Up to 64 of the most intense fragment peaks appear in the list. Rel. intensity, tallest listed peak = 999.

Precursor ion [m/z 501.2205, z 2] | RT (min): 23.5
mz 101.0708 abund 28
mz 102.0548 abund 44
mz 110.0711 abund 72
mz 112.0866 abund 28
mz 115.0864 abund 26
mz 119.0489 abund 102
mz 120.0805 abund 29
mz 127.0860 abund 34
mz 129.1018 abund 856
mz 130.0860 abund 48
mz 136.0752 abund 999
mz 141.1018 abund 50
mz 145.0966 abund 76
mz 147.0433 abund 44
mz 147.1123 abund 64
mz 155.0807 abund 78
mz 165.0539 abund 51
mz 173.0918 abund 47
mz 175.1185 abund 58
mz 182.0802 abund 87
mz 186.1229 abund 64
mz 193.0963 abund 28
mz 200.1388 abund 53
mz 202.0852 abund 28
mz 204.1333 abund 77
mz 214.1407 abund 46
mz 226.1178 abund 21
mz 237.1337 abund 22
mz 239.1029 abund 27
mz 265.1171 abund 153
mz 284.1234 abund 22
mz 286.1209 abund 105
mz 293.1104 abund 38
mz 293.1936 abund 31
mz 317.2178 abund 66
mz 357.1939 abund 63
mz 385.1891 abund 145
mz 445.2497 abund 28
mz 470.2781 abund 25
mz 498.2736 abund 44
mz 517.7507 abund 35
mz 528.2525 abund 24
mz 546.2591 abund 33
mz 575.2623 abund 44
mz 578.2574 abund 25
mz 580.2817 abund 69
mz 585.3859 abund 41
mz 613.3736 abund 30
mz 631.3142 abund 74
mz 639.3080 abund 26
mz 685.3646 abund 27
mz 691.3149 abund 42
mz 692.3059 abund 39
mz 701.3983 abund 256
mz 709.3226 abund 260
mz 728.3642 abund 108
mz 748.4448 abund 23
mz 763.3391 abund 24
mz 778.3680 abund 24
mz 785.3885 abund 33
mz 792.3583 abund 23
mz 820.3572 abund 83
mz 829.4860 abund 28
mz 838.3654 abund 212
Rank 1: YEERQGGY (almost certain, 99%)
PTMs: none; Chemical formula: C43H60N12O16; Monoisotopic mass: 1000.4250 Da; Precursor mass error: +1.4 ppm; Intensity explained: 40%; Backbone bonds with an ion: 6 of 7; From protein: Large ribosomal subunit protein bL17 (rplQ, P20277); Location: 91-98; Protein's organism: Bacillus subtilis; Precursor neutral mass: 1000.426 Da; Cleavage: one end was not made by the enzyme; Order not shown by the fragments: Q5-G6
Peak assignments: 101.0708 is imm. Q | 102.0548 is imm. E | 112.0866 is imm. R-NH3 | 136.0752 is imm. Y | 182.0802 is y1+ | 239.1029 is y2+ | 265.1171 is a2+ | 293.1104 is b2+ | 578.2574 is b4+ | 580.2817 is y5+ | 691.3149 is y6-H2O+ | 692.3059 is y6-NH3+ | 709.3226 is y6+ | 763.3391 is b6+ | 792.3583 is a7+ | 820.3572 is b7+ | 838.3654 is y7+

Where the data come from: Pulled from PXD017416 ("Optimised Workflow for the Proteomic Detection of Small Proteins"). The sample analysed here came from Bacillus subtilis subsp. subtilis str. 168. Experimental condition: strain: 168 trp+; material: cells (intracellular proteins); extract: Lys-C digest; method: Q Exactive, HCD. Tandem mass spectra were obtained by HCD.